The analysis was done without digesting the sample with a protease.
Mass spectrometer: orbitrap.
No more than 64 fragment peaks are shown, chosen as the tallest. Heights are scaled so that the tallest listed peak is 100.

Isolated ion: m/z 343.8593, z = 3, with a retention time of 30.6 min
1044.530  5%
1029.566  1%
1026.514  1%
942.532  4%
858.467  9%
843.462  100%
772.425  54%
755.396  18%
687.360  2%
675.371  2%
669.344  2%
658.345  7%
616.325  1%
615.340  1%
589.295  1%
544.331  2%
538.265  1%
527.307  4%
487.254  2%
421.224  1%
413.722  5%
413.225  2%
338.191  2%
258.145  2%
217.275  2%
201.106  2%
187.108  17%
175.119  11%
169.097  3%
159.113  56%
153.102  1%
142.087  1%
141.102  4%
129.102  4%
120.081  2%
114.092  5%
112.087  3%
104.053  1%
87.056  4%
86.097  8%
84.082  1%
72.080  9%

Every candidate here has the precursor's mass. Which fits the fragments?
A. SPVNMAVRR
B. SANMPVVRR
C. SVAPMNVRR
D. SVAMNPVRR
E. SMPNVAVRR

Option: C; peptide: SVAPMNVRR. b and y ion matches: 2 for A, 2 for B, 9 for C, 6 for D and 2 for E.

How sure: very strong
Fragment assignments: y1 = 175.12, y4 = 544.33, y5 = 675.37, y5++ = 338.19, y6 = 772.43, y7 = 843.46, y8 = 942.53, b2 = 187.11, b3 = 258.15, y4-NH3 = 527.31, y5-NH3 = 658.35, y6-NH3 = 755.40, y7-NH3++ = 413.72, b2-H2O = 169.10, a2 = 159.11, precursor = 1029.57, imm(V) = 72.08, imm(N) = 87.06, imm(M) = 104.05, imm(R-NH3) = 112.09